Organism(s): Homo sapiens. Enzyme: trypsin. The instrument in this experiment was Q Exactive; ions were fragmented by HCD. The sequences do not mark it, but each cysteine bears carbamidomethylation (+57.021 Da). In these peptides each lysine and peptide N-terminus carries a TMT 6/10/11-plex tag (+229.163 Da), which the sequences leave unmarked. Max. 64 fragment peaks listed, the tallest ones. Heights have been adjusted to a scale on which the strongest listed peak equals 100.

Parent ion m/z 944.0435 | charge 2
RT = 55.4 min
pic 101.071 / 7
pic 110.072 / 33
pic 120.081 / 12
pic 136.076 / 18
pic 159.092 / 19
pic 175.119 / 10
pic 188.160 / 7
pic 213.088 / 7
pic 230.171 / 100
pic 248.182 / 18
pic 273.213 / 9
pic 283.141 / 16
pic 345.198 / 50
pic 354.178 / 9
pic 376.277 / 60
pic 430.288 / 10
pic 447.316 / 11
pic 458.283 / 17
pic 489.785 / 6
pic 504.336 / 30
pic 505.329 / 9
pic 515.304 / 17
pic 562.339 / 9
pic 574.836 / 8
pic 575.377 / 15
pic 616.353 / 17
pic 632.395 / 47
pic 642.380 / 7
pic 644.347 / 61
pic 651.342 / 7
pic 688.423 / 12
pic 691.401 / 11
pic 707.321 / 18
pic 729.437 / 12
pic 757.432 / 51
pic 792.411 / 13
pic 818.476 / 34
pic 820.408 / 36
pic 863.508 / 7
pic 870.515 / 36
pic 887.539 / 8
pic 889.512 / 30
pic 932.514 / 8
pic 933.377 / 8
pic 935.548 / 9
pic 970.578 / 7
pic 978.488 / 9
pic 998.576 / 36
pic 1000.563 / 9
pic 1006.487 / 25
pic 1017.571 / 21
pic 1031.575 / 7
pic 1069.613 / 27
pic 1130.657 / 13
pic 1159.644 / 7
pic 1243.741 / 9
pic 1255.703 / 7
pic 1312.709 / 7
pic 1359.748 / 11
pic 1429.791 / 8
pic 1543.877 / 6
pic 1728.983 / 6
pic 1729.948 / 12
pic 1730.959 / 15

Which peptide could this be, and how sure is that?
DLGELLQAWGAGAK
Confidence: firm, 99%

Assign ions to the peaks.
whole tag 230.17 | b4+ 644.35 | y1+ 376.28 | b5+ 757.43 | b1+ 345.20 | y5+ 632.40 | b6+ 870.52 | b7+ 998.58 | y6+ 818.48 | y7+ 889.51 | y3+ 504.34 | b8+ 1069.61 | y8+ 1017.57 | immonium W 159.09 | b3+ 515.30 | b2+ 458.28 | a4+ 616.35 | y4+ 575.38 | y9+ 1130.66 | a5+ 729.44 | y2+ 447.32 | a2+ 430.29 | y10+ 1243.74 | immonium Q 101.07 | b9+ 1255.70 | b10+ 1312.71 | a7+ 970.58

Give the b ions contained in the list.
b1, b2, b3, b4, b5, b6, b7, b8, b9 and b10.

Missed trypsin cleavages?
Zero missed sites.

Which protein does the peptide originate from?
Coiled-coil domain-containing protein 22 (CCDC22, O60826), residues 271 to 284.

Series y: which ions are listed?
y1, y2, y3, y4, y5, y6, y7, y8, y9 and y10.